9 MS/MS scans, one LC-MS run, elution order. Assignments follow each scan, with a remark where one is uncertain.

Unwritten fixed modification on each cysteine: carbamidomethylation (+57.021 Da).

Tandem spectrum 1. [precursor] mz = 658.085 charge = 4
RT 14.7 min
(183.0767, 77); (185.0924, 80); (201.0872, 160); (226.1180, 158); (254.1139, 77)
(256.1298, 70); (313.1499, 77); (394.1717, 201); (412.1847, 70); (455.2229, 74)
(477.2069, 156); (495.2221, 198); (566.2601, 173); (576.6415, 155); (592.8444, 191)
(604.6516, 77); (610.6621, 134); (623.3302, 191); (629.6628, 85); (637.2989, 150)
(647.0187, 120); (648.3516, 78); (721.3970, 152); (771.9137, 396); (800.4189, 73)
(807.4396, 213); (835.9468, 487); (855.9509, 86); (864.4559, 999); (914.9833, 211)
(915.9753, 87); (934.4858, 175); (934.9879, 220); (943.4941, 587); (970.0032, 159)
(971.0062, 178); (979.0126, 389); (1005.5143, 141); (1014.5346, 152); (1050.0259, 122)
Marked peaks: b2-H2O = 183.08, b2 = 201.09, internal-QP = 226.12, b3-H2O = 254.11, b5-H2O = 412.18, y15(3+) = 576.64, y9(2+) = 592.84, y10-NH3(2+) = 648.35, y11(2+) = 721.40, y12(2+) = 771.91, y13(2+) = 807.44, y14(2+) = 835.95, y15-NH3(2+) = 855.95, y15(2+) = 864.46, y16(2+) = 914.98, y17-H2O(2+) = 934.49, y17-NH3(2+) = 934.99, y17(2+) = 943.49, y18-H2O(2+) = 970.00, y18(2+) = 979.01, y19-H2O(2+) = 1005.51, y19(2+) = 1014.53
Interpretation: EAAGTTAAAGTGGATEQPPRHREHKK
Estimated confidence: fairly high
Precursor neutral mass: 2628.311 Da | Order not shown by the fragments: E1-A2, A3-A7, E16-Q17, P18-K26

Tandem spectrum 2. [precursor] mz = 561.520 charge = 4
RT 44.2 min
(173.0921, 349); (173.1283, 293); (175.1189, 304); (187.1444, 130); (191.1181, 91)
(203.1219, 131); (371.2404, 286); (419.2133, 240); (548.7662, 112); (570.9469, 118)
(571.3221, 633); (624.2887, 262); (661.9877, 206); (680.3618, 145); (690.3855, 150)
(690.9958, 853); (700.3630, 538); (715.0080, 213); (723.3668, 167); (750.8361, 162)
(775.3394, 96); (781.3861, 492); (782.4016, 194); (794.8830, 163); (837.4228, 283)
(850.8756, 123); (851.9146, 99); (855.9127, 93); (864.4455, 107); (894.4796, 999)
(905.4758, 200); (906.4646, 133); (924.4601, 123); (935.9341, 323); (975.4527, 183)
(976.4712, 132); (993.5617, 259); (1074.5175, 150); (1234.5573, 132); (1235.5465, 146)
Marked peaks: b2 = 173.09, y1 = 175.12, y3 = 371.24, y7(2+) = 419.21, y9(2+) = 548.77, y14(3+) = 570.95, y5 = 571.32, y15(3+) = 624.29, y16(3+) = 661.99, y17(3+) = 691.00, y6 = 700.36, y7 = 837.42, y14(2+) = 855.91, y15(2+) = 935.93
Interpretation: TASLCLERTDVCHEAEPVR
Estimated confidence: high
Precursor neutral mass: 2242.051 Da | Order not shown by the fragments: T1-A2, L6-D10, V11-C12, A15-E16, P17-V18

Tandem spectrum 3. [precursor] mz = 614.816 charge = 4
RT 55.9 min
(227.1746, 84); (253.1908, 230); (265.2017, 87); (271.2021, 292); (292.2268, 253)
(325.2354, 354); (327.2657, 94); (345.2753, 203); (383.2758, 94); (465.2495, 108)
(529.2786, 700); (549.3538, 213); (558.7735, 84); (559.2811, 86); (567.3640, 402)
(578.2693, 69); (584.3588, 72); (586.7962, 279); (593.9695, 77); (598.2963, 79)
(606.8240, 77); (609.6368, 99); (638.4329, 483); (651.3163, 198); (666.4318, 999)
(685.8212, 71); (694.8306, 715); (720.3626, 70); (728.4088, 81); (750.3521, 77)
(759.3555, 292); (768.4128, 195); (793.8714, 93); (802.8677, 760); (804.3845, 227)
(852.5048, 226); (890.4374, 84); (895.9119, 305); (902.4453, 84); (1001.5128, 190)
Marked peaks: internal-LL = 227.17, b3 = 383.28, y8(2+) = 465.25, y10(2+) = 529.28, b5-H2O = 549.35, b5 = 567.36, y11-NH3(2+) = 578.27, y11(2+) = 586.80, a6 = 638.43, y12(2+) = 651.32, b6 = 666.43, y13-H2O(2+) = 685.82, y13(2+) = 694.83, y14-H2O(2+) = 750.35, y14(2+) = 759.36, y6-NH3 = 768.41, y15-H2O(2+) = 793.87, y15(2+) = 802.87, b7 = 852.50, y16(2+) = 895.91
Interpretation: RLLPSVWSESEDGAGSPPPYRR
Estimated confidence: fairly high
Precursor neutral mass: 2455.235 Da | Order not shown by the fragments: R1-L3, P4-S5, G13-A14, G15-R22

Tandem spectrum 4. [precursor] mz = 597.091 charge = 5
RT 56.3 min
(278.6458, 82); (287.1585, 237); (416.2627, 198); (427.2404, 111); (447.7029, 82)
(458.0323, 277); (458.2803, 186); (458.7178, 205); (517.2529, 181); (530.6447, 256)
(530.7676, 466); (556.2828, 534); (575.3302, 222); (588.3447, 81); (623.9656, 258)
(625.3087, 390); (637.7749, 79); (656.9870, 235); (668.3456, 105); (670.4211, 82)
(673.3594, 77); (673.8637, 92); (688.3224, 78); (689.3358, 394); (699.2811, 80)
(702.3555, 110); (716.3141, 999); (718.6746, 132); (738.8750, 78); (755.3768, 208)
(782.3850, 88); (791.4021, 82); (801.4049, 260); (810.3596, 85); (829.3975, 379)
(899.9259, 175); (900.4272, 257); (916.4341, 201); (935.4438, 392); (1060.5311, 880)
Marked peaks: b4(2+) = 278.65, y3 = 416.26, b3 = 427.24, b7(2+) = 458.72, y9(2+) = 530.77, b4 = 556.28, y16(3+) = 623.97, y17(3+) = 656.99, y5 = 668.35, a5 = 688.32, y18(3+) = 689.34, b5-NH3 = 699.28, b5 = 716.31, y6 = 755.38, a6 = 801.40, b6 = 829.40, y15(2+) = 899.93, y15(2+) 13C = 900.43, b7 = 916.43, y16(2+) = 935.44, y9 = 1060.53
Interpretation: [+43.0058]-RLNECISPVANEMNHLPAHSHDLQR
Estimated confidence: high
Precursor neutral mass: 2980.419 Da | Order not shown by the fragments: R1-N3, N11-L16, P17-H19, H21-D22, L23-R25

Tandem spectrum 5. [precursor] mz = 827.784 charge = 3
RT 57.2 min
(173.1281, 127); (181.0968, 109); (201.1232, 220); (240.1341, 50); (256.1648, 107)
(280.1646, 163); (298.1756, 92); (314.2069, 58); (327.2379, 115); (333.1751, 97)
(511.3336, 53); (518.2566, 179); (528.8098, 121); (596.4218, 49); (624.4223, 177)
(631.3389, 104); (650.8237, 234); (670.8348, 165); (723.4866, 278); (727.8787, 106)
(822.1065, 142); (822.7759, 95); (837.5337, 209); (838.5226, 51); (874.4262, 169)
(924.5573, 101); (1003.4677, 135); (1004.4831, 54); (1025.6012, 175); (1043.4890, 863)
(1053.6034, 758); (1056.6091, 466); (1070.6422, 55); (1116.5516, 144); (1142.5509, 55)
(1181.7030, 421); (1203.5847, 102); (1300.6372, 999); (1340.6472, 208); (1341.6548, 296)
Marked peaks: internal-SL-CO = 173.13, internal-SL = 201.12, internal-PSL-H2O = 280.16, internal-PSL = 298.18, y3 = 333.18, b4 = 511.33, y5 = 518.26, a5 = 596.42, b5 = 624.42, y6 = 631.34, y12(2+) = 650.82, b6 = 723.49, parent-NH3(3+) = 822.11, b7 = 837.53, y8 = 874.43, b8 = 924.56, y9 = 1003.47, b9 = 1053.60, y10 = 1116.55, b10 = 1181.70, y11 = 1203.58, y12 = 1300.64
Interpretation: LRLQIVNSEKPSLENELGQGEK
Estimated confidence: high
Precursor neutral mass: 2480.330 Da | Order not shown by the fragments: L1-Q4, N15-E16, G18-Q19, G20-K22

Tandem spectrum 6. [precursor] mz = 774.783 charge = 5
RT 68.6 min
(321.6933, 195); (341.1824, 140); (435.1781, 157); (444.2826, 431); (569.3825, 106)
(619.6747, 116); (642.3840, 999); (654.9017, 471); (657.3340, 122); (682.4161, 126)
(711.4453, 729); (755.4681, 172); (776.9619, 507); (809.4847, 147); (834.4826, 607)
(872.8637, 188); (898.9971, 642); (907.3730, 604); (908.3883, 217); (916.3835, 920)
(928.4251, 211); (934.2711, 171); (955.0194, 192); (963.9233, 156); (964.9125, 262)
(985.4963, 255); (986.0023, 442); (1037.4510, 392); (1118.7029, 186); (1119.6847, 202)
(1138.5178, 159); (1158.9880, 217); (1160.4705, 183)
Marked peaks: y6(2+) = 321.69, y4 = 444.28, y10(2+) = 569.38, y6 = 642.38, y12(2+) = 654.90, y13(2+) = 711.45, y7 = 755.47, y14(2+) = 776.96, y15(2+) = 834.48, b15(2+) = 872.86, y16(2+) = 899.00, b16-H2O(2+) = 907.37, b16(2+) = 916.38, b17-H2O(2+) = 963.92, b20(2+) = 1158.99
Interpretation: LTDTSKDEENHEESESLQEDMLGNRLLLPTPTVK as its M+1 isotope
Estimated confidence: fairly high
Precursor neutral mass: 3868.879 Da (M+1 peak) | Order not shown by the fragments: L1-E15, L17-Q18, G23-N24, R25-L27, P29-T30, P31-K34

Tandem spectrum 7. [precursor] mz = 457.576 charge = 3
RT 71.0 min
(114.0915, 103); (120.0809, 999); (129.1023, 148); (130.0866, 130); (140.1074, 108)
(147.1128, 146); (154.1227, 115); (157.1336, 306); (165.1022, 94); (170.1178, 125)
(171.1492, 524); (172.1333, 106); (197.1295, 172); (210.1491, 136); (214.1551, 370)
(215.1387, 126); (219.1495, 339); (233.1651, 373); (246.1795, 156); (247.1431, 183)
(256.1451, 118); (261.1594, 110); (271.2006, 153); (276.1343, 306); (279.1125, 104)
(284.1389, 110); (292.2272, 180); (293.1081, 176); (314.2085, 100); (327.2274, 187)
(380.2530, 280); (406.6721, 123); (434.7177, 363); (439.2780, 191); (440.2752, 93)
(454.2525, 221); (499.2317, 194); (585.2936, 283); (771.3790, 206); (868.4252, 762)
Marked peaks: imm. F = 120.08, a2 = 233.17, b2 = 261.16, y7(2+) = 434.72, y4 = 454.25, y5 = 585.29, y6 = 771.38, y7 = 868.43
Interpretation: IFQIPWMHAAR as its M+1 isotope
Estimated confidence: low
Next best: IFQ[+0.9840]IPWMHAAR [very low]
Precursor neutral mass: 1369.706 Da (M+1 peak)

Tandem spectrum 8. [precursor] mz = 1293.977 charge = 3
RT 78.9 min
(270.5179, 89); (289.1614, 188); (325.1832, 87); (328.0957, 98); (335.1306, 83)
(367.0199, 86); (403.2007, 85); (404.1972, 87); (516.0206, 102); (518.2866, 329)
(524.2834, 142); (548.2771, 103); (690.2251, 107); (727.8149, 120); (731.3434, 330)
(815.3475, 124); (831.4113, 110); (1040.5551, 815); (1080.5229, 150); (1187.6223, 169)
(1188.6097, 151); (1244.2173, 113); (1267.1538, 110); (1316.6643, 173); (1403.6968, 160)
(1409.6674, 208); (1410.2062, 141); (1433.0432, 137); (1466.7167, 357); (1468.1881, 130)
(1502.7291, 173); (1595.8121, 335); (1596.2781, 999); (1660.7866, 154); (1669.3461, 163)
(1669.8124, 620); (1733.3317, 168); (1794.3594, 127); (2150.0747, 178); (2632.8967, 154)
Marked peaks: y2 = 289.16, b6-H2O = 524.28, y6 = 731.34, y9 = 1040.56, y10 = 1187.62, y11 = 1316.66, y12 = 1403.70, y27(2+) = 1466.72, y30(2+) = 1596.28, y31(2+) = 1669.81
Interpretation: AGIATQFSTAN[+0.9840]GQVNLRGPGTSAEFSEFPLVNVNDNR
Estimated confidence: medium
Next best: AGIATQFSTANGQ[+0.9840]VNLRGPGTSAEFSEFPLVNVNDNR [very low]; AGIATQFSTANGQVN[+0.9840]LRGPGTSAEFSEFPLVNVNDNR [very low]
Precursor neutral mass: 3878.909 Da

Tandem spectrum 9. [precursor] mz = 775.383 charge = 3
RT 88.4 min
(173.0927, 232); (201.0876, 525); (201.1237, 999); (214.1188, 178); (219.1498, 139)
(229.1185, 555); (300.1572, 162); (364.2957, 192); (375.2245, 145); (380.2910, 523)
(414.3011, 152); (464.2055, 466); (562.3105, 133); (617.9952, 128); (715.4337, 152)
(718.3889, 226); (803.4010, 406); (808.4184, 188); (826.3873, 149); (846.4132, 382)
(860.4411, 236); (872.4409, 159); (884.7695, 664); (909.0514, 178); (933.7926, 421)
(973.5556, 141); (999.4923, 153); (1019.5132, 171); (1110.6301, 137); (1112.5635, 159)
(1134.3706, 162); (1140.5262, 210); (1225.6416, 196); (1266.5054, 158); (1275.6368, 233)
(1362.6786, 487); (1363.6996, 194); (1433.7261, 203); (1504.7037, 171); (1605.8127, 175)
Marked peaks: a2 = 201.12, b2 = 229.12, y3 = 375.22, y14(2+) = 803.40, y8 = 999.49, y9 = 1112.56, y10 = 1275.64, y11 = 1362.68, y12 = 1433.73, y14 = 1605.81
Interpretation: DIVN[+0.9840]YLTAASYLQMEHVVEK
Estimated confidence: low
Next best: DIVNYLTAASYLQMEHVVEK as its M+1 isotope [very low]
Precursor neutral mass: 2323.127 Da

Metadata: The biological material was derived from Homo sapiens. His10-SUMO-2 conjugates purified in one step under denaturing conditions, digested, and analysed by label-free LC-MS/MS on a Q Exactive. Protease used: trypsin. Method used for fragmentation: HCD.